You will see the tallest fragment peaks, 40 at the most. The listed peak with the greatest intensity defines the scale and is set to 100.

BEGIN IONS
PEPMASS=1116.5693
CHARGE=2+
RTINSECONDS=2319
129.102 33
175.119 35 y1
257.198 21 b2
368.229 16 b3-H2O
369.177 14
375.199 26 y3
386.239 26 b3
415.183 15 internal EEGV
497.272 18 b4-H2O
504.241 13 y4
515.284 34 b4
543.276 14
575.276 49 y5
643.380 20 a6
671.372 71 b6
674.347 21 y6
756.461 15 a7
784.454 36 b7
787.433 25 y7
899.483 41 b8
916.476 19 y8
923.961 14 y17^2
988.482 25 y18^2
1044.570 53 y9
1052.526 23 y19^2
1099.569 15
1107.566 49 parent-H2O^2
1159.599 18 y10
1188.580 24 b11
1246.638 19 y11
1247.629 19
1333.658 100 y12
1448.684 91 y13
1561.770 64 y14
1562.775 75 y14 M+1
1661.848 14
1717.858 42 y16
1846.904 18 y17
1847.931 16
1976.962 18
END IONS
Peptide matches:
* KKEEGVIDSSDKEIVAEAER | 0.99
Modified residues: none | Chemical formula: C93H158N26O37 | Calculated mass: 2231.1281 Da | Precursor mass error: -1.8 ppm | Intensity explained: 89% | Backbone bonds with an ion: 17 of 19 | Protein's organism: Homo sapiens | Observed mass: 2231.124 Da | Order not shown by the fragments: G5-V6, A18-E19

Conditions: Organism: Homo sapiens. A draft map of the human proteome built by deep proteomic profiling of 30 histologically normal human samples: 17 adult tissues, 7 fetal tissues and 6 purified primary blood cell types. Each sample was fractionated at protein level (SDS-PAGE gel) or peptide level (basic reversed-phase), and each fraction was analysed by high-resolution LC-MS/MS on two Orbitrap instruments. Recorded for this sample: clinical group: histologically normal; time: adult; material: colon; extract: basic reversed-phase peptide fractionation; method: basic reversed-phase fractionation, LTQ Orbitrap Elite; fraction: 11. Cleavage enzyme: trypsin. Fragmented using HCD.